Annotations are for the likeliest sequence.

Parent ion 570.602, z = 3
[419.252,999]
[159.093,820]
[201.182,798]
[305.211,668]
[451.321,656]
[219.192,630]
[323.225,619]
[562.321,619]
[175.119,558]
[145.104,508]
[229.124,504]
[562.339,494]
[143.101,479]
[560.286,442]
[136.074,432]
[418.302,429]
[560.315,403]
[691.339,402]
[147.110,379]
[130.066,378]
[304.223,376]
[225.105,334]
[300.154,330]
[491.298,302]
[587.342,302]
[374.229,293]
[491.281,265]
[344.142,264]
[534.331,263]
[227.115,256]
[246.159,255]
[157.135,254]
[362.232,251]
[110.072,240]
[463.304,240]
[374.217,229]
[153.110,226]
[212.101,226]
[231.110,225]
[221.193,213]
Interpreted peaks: 175.119 y1, 246.159 y2, 374.217 y3, 560.286 y4, 691.339 y5, 491.298 b1, 562.321 b2, 463.304 a1, 534.331 a2, 159.093 imm. W
Call: [+304.2054]-WAIDNDMWQAR
Match probability: 0.99
Modifications: an iTRAQ 8-plex tag on the N-terminus; Elemental formula: C69[13C]7H112N21[15N]O21S; Monoisotopic mass: 1708.8298 Da; Bonds covered: 7 of 10; Measured neutral mass: 1708.784 Da

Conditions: The biological source of the sample is Arachis hypogaea. Conditions of this sample: run type: fraction series; material: shell; extract: high-pH reversed-phase peptide fraction; itraq channels: mixed treatment conditions. Peptides were generated by digestion with trypsin. MS used: TripleTOF 5600.